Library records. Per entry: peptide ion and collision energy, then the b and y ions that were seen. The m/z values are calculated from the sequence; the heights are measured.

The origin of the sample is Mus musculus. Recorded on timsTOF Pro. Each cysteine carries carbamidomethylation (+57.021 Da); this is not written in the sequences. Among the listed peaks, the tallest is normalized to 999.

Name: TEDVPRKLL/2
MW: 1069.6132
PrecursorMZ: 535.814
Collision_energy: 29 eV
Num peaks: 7
346.1245 574 b3
445.1929 307 b4
626.4348 999 y5
725.5032 174 y6
826.4418 266 b7
840.5302 686 y7
969.5728 440 y8

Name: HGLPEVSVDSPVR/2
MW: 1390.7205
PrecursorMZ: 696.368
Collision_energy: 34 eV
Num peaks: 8
308.1717 847 b3
458.2722 762 y4
573.2991 796 y5
720.3675 999 b7
759.3995 169 y7
934.4629 965 b9
987.5106 948 y9
1084.5634 745 y10

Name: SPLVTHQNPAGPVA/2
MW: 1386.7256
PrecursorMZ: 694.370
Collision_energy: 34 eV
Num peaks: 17
298.1761 341 b3
343.1976 999 y4
397.2445 316 b4
414.2347 297 y5
498.2922 278 b5
511.2875 550 y6
625.3304 190 y7
635.3511 145 b6
753.3890 247 y8
763.4097 259 b7
877.4526 500 b8
890.4479 354 y9
974.5054 341 b9
991.4955 266 y10
1045.5425 480 b10
1090.5640 297 y11
1102.5640 354 b11

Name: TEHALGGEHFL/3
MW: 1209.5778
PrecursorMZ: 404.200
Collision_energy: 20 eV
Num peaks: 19
301.6503 578 y5^2+
330.1610 235 y6^2+
368.1565 568 b3
386.7030 441 y7^2+
416.2292 176 y3
439.1936 348 b4
466.7147 583 b9^2+
490.7511 446 y9^2+
540.2489 245 b10^2+
545.2719 328 y4
552.2776 211 b5
555.2723 627 y10^2+
602.2933 705 y5
609.2991 186 b6
659.3148 999 y6
666.3206 191 b7
772.3988 225 y7
795.3632 333 b8
843.4359 318 y8

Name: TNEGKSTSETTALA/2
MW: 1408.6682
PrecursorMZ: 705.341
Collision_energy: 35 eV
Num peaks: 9
345.1405 970 b3
375.2238 695 y4
476.2715 825 y5
530.2569 811 b5
617.2889 782 b6
718.3366 695 b7
934.4113 898 b9
1035.4589 376 b10
1065.5422 999 y11

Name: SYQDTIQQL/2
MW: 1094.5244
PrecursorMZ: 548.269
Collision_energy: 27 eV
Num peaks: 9
379.1612 436 b3
388.2191 310 y3
494.1881 347 b4
501.3031 370 y4
595.2358 999 b5
708.3199 225 b6
836.3785 211 b7
845.4363 211 y7
964.4371 267 b8